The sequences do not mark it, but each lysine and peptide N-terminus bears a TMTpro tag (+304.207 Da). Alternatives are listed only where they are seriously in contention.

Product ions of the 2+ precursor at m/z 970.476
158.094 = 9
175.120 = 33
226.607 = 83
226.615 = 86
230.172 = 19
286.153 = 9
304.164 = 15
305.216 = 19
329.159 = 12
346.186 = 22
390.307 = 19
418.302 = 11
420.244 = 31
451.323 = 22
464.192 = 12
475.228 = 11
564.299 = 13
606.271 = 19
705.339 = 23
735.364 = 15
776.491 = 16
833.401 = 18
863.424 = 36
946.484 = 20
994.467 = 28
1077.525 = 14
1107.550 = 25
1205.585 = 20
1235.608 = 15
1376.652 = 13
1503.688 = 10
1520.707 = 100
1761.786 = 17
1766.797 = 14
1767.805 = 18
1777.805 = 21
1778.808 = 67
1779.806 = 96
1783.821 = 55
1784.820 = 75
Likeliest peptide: DGSGNQMLQVMENGR
Match confidence: high
Modified residues: only the fixed ones | Elemental formula: C71[13C]7H131N23[15N]2O28S2 | Cleavages seen: 11 of 14 | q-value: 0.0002 | Species: Mus musculus | Precursor neutral mass: 1938.937 Da
Fragment assignments: y1-NH3 158.094 | y1 175.120 | intact tag 305.216 | y3-NH3 329.159 | y3 346.186 | b1 420.244 | y4 475.228 | b3 564.299 | y5 606.271 | y6 705.339 | b5 735.364 | y7 833.401 | b6 863.424 | y8 946.484 | b7 994.467 | y9 1077.525 | b8 1107.550 | y10 1205.585 | b9 1235.608 | y12 1376.652 | y14-NH3 1503.688 | y14 1520.707

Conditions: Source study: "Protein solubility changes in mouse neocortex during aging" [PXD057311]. Origin (species): Mus musculus. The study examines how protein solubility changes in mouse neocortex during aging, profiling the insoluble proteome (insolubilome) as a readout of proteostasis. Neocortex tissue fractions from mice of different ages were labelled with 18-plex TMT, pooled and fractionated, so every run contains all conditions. Conditions of this sample: run type: fraction series; material: neocortex; fraction: basic pH fraction 54. For digestion, trypsin was used. Fragmentation: HCD; instrument: Orbitrap Exploris 480.